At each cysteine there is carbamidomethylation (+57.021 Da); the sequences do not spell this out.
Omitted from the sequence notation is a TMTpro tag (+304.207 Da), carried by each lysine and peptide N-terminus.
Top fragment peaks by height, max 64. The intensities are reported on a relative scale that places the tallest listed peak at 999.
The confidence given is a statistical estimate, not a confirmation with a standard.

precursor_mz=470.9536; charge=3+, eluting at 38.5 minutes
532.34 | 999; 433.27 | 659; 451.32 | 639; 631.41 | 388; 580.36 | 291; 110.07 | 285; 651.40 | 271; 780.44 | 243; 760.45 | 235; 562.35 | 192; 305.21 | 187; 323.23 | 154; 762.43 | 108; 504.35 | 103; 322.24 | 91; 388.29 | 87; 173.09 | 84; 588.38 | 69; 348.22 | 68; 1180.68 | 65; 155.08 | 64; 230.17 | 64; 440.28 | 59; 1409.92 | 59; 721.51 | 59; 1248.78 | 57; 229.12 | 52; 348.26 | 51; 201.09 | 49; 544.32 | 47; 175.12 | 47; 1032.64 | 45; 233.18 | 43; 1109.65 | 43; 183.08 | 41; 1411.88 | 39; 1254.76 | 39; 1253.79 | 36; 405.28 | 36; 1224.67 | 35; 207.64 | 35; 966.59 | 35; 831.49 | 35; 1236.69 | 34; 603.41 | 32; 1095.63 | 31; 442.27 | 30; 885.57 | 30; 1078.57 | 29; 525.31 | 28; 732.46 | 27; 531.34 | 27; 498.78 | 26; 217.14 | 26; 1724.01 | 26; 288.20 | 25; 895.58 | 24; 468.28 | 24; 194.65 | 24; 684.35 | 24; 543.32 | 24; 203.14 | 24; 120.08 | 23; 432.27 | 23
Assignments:
451.32	y1+ +K
580.36	y2+ +E
651.40	y3+ +A
780.44	y4+ +E
433.27	b1+ +Q
532.34	b2+ +V
631.41	b3+ +V
760.45	b4+ +E
831.49	b5+ +A
562.35	y2-H2O+
762.43	y4-H2O+
405.28	a1+
504.35	a2+
603.41	a3+
732.46	a4+
173.09	internal EA-CO
183.08	internal EA-H2O
201.09	internal EA
229.12	internal VE
305.21	intact tag
Shortlist: {"QVVEAEK": 0.99}
Monoisotopic mass: 1409.8375 Da; Precursor error: +1.0 ppm; Cleavages seen: 6 of 6

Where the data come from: The sample is from Rattus norvegicus. Conditions of this sample: material: hippocampus; time: aged (70 weeks old at start); tmt mix: ethanol gavage and water gavage rats; fraction: 21. Peptides were generated by digestion with trypsin. The spectra were recorded on Q Exactive HF.